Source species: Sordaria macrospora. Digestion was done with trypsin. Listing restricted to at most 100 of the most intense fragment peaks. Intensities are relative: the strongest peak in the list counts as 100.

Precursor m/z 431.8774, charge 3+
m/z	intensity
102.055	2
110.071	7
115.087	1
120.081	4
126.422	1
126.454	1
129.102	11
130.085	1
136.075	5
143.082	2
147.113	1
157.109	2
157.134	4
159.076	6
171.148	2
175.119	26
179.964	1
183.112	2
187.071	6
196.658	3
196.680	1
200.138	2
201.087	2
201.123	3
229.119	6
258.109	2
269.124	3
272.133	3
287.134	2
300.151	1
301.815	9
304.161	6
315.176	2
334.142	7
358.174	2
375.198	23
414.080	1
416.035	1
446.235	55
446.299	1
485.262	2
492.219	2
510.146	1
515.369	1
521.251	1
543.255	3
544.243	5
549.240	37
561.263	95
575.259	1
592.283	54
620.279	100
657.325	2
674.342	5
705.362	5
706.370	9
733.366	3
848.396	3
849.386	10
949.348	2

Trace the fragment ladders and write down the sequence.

The precursor's neutral mass is 1292.610 Da, given m/z 431.8774 and charge 3+.

y ions, from the C-terminus, starting at water plus a proton (19.018):
y1 175.119: +156.101 = R
y2 304.161: +129.042 = E
y3 375.198: +71.037 = A
y4 446.235: +71.037 = A
y5 561.263: +115.028 = D
y6 674.342: +113.079 = L/I
Subtract the last y ion from the whole peptide (MH+): 619.28 = a gap (residues unknown)

With a proton (1.007) as the starting point, the b ladder from the N-terminus reads:
b2 272.133: +271.126 = possibly D + R (order not shown)
b4 492.219: +220.086 = possibly G + Y (order not shown)
b5 549.240: +57.021 = G
b6 620.279: +71.039 = A
b7 733.366: +113.087 = L/I
b8 848.396: +115.030 = D

Combined: [271.126][220.086]GALDAAER. These steps give only the mass of each gap. L is written for L/I.

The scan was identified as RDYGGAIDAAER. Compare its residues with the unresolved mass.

271.126 Da is RD, whose residues add up to 271.128.
220.086 Da is YG, whose residues add up to 220.085.
Whole peptide: calculated 1292.611 Da, measured 1292.610.

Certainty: 0.99
Annotated peaks: 102.06 (immonium E), 115.09 (internal AA-28), 136.08 (immonium Y), 143.08 (internal AA), 157.11 (y1-18), 159.08 (internal DA-28), 175.12 (y1), 187.07 (internal DA), 201.09 (internal AE), 201.12 (internal ID-28), 229.12 (internal ID), 258.11 (internal DAA), 272.13 (b2), 287.13 (y2-17), 304.16 (y2), 358.17 (y3-17), 375.20 (y3), 446.24 (y4), 492.22 (b4), 543.26 (y5-18), 549.24 (b5), 561.26 (y5), 592.28 (a6), 620.28 (b6), 657.33 (y6-17), 674.34 (y6), 733.37 (b7), 848.40 (b8)